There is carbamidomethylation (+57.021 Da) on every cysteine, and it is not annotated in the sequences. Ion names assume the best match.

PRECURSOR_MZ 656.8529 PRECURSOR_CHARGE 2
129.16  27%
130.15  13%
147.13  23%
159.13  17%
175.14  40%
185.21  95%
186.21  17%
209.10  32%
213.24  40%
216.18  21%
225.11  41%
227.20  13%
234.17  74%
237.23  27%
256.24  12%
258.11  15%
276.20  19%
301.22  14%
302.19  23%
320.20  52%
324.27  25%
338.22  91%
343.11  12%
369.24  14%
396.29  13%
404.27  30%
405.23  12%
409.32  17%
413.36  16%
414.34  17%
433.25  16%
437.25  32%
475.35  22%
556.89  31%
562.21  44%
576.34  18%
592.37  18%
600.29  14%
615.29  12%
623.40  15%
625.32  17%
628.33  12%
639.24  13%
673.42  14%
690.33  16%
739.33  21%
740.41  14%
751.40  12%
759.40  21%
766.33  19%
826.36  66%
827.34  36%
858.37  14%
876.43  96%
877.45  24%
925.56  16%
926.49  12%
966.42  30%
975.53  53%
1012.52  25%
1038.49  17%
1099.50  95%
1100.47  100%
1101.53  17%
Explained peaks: {"y1": 147.13, "y2": 234.17, "y4": 404.27, "y5": 475.35, "y6": 562.21, "y7": 690.33, "y8": 876.43, "y9": 975.53, "y10++": 556.89, "y11++": 600.29, "b3": 338.22, "b4": 437.25, "b5": 623.40, "b6": 751.40, "b9": 966.42, "y1-H2O": 129.16, "y2-H2O": 216.18, "b3-H2O": 320.20, "a4": 409.32, "imm. W": 159.13, "y8 isotope": 877.45}
Suggested sequence: ISHVWQSAGISK (confident, 99%)
Modifications: none
Monoisotopic mass: 1311.6935 Da
Error: -1.7 ppm
Bond coverage: 11 of 11
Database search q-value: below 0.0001
From protein: Tyrosine-protein kinase Mer (MERTK, Q12866)
Location: 422-433
Organism: Homo sapiens

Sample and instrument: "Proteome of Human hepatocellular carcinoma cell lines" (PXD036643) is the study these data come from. The sample is from Homo sapiens. The sample: run type: fraction series; strain: HCCLM3; material: cultured cells; health: hepatocellular carcinoma; medium: DMEM with 10% fetal bovine serum; extract: whole-cell lysate tryptic peptides, high-pH reversed-phase fractionated; fraction: 6. The enzyme used for digestion was trypsin. Acquisition details: instrument Q Exactive HF, fragmentation HCD. Fragment tolerance: 0.5 m/z.